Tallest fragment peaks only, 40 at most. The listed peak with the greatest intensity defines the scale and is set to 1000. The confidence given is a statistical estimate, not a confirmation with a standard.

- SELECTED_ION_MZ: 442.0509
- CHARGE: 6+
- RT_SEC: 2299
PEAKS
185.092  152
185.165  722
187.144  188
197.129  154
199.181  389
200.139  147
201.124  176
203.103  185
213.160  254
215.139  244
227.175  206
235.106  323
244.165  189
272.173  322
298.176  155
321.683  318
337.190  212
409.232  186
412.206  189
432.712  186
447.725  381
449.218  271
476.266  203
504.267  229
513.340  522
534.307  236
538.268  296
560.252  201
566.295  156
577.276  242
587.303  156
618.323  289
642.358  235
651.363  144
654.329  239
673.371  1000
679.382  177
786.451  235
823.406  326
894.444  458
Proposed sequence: YRDAGLHC(cam)LELGHTGEAGPHAMVR - 60%
Neutral mass: 2646.262 Da
What each peak is:
476.266 y4

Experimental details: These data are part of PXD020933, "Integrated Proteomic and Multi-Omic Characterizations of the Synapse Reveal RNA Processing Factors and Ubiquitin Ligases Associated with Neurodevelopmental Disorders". Organisms in this study: Homo sapiens and Mus musculus. The sample: strain: hiPSC-derived induced neurons; material: induced neurons; time: 3 weeks; extract: postsynaptic density fraction. The proteins underwent trypsin digestion. Instrument = Q Exactive; fragmentation = HCD.